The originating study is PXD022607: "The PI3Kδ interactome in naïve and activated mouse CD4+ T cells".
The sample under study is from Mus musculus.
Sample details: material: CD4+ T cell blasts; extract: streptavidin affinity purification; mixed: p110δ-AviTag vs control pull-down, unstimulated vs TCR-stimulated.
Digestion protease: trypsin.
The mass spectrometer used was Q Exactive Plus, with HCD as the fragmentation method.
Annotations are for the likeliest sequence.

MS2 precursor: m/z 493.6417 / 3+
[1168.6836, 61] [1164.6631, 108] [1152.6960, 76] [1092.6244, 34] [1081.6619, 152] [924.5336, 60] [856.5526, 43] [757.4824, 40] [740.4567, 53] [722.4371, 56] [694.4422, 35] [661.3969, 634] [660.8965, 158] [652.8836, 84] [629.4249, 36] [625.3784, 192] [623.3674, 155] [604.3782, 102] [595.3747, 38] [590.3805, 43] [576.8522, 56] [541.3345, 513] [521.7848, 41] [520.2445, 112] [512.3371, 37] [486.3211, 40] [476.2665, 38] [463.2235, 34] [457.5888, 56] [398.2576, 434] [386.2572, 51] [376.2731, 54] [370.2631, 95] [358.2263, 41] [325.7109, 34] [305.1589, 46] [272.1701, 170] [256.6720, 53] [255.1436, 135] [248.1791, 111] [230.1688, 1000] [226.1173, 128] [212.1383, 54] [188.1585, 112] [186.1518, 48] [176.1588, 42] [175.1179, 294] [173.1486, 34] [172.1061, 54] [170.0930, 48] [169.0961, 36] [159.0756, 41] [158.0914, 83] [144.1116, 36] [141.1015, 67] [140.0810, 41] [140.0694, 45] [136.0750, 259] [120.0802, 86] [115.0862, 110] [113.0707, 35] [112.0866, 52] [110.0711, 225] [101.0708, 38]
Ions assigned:
  175.1179 y1
  272.1701 y2
  629.4249 y3
  757.4824 y4
  856.5526 y5
  1081.6619 y7
  541.3345 y7^2
  1152.6960 y8
  576.8522 y8^2
  398.2576 b2
  623.3674 b4
  722.4371 b5
  604.3782 b7^2
  158.0914 y1-NH3
  255.1436 y2-NH3
  740.4567 y4-NH3
  595.3747 b7-H2O^2
  370.2631 a2
  694.4422 a5
  101.0708 imm(Q)
  112.0866 imm(R-NH3)
  230.1688 whole tag
Proposed sequence: [+229.1629]-PAPQVQK[+229.1629]PR
ID confidence: 0.99
Mods: a TMT 6/10/11-plex tag on the N-terminus and a TMT 6/10/11-plex tag on K7; Formula: C61[13C]8H117N17[15N]2O16; Theoretical neutral mass: 1477.9135 Da; Error: -6.9 ppm; Explained intensity: 50%; Precursor neutral mass: 1477.903 Da